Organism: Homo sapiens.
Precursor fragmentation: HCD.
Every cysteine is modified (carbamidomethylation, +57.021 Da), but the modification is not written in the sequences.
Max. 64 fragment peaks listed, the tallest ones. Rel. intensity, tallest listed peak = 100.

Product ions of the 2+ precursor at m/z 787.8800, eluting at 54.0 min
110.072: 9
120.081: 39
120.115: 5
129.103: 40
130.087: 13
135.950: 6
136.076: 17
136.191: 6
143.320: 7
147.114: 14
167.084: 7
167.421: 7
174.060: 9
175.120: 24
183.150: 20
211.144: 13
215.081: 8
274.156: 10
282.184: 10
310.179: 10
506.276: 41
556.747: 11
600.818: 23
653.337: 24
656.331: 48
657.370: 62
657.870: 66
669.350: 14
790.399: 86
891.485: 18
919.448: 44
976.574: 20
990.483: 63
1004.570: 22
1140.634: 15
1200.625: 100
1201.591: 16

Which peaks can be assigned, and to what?
y1 = 175.120 | y4 = 506.276 | y5 = 653.337 | y6 = 790.399 | y7 = 919.448 | y8 = 990.483 | y10 = 1200.625 | y10(2+) = 600.818 | y11-17(2+) = 656.331 | int. PL-28 = 183.150 | int. PL = 211.144 | int. PLA = 282.184 | H immonium = 110.072 | F immonium = 120.081

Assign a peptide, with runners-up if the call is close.
1. MDQPLAEHFSPFR [99%]

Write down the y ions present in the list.
y1, y4, y5, y6, y7, y8 and y10.